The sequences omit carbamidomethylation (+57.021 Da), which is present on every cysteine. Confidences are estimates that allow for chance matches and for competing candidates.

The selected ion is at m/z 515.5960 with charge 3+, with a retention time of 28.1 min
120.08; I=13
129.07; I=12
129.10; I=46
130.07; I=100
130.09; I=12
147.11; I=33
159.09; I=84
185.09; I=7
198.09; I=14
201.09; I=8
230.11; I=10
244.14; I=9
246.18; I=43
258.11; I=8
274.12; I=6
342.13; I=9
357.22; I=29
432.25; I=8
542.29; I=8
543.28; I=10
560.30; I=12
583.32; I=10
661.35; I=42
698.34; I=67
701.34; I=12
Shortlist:
#1 SRLPEDWTQADVK, confident
Mods: none
Precursor mass error: +2.0 ppm
Share of listed intensity explained: 70%
Backbone bonds with an ion: 9 of 12
Protein match: Phytoene/squalene synthase family protein (CCNA_02066, A0A0H3CB12)
Protein positions: 167-179
Assigned peaks: y1 (147.11); y2 (246.18); y4 (432.25); y5 (560.30); y6 (661.35); b2 (244.14); b3 (357.22); b5 (583.32); b6 (698.34); y1-H2O (129.10); y1-NH3 (130.09); y5-H2O (542.29); y5-NH3 (543.28); internal-TQ (230.11); internal-PED (342.13); Imm-W (159.09)

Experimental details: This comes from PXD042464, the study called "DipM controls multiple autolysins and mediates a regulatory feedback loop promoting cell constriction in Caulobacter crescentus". Biological source: Caulobacter vibrioides. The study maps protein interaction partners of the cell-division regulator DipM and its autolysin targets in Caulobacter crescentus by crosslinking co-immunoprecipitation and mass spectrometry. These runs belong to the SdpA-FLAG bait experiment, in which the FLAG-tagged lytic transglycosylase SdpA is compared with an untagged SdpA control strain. Sample details: strain: NA1000 derivative; material: cells; extract: anti-FLAG co-immunoprecipitation after formaldehyde crosslinking. Proteolysis was carried out with trypsin. MS instrument: Q Exactive Plus | fragmentation: HCD.